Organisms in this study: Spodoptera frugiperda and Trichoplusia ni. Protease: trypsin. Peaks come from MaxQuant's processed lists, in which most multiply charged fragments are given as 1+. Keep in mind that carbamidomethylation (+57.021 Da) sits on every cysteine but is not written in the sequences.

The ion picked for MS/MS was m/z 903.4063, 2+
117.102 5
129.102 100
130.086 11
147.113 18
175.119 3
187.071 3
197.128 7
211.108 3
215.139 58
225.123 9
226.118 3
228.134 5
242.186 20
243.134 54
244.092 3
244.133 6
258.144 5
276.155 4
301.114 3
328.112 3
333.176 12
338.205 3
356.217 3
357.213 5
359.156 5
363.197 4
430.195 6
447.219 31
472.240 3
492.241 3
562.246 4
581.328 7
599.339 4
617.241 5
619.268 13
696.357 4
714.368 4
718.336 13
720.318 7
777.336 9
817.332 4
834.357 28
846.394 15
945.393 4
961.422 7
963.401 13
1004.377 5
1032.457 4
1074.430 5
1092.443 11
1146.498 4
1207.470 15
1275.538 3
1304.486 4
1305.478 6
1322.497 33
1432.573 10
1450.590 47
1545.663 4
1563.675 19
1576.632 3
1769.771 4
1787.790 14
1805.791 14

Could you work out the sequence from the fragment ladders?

Precursor: m/z 903.4063; charge: 2+; neutral mass: 1804.798 Da.

The y-ion series, read from the C-terminus, with a start of 19.018 (water plus a proton):
y1 147.113: +128.095 = K
y2 276.155: +129.042 = E
y3 333.176: +57.021 = G
y4 447.219: +114.043 = N
y5 562.246: +115.027 = D
y6 619.268: +57.022 = G
y7 720.318: +101.050 = T
y8 777.336: +57.018 = G
y9 834.357: +57.021 = G
y10 963.401: +129.044 = E
y11 1092.443: +129.042 = E
y12 1207.470: +115.027 = D
y13 1322.497: +115.027 = D
y14 1450.590: +128.093 = K
y15 1563.675: +113.085 = L/I
Last y -> MH+ (whole peptide): 242.13 = a gap, perhaps E + L/I, or K + N

Series: b; read from: N-terminus; start: a proton (1.007):
b2 243.134: +242.127 = a gap, perhaps E + L/I, or K + N
b3 356.217: +113.083 = L/I
b5 599.339: +243.122 = a gap, perhaps D + K, or R + S
b6 714.368: +115.029 = D

That gives <gap 242.127>LKDDEEGGTGDNGEK; these steps do not settle the rest. Any L could be I.

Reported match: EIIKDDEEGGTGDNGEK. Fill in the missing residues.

Gap 242.127 -> EI (242.127)
The peptide's calculated mass is 1804.796 Da.

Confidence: high
What each peak is:
m/z 129.102: y1-H2O
m/z 130.086: y1-NH3
m/z 147.113: y1
m/z 187.071: internal-EG
m/z 215.139: a2
m/z 225.123: b2-H2O
m/z 242.186: internal-IK
m/z 243.134: b2
m/z 244.092: internal-EGG
m/z 258.144: y2-H2O
m/z 276.155: y2
m/z 301.114: internal-NGE
m/z 333.176: y3
m/z 338.205: b3-H2O
m/z 356.217: b3
m/z 357.213: internal-IKD
m/z 359.156: internal-KDD
m/z 430.195: y4-NH3
m/z 447.219: y4
m/z 472.240: internal-IKDD
m/z 562.246: y5
m/z 581.328: b5-H2O
m/z 599.339: b5
m/z 619.268: y6
m/z 696.357: b6-H2O
m/z 714.368: b6
m/z 720.318: y7
m/z 777.336: y8
m/z 817.332: y9-NH3
m/z 834.357: y9
m/z 945.393: y10-H2O
m/z 963.401: y10
m/z 1074.430: y11-H2O
m/z 1092.443: y11
m/z 1207.470: y12
m/z 1304.486: y13-H2O
m/z 1305.478: y13-NH3
m/z 1322.497: y13
m/z 1432.573: y14-H2O
m/z 1450.590: y14
m/z 1545.663: y15-H2O
m/z 1563.675: y15
m/z 1805.791: p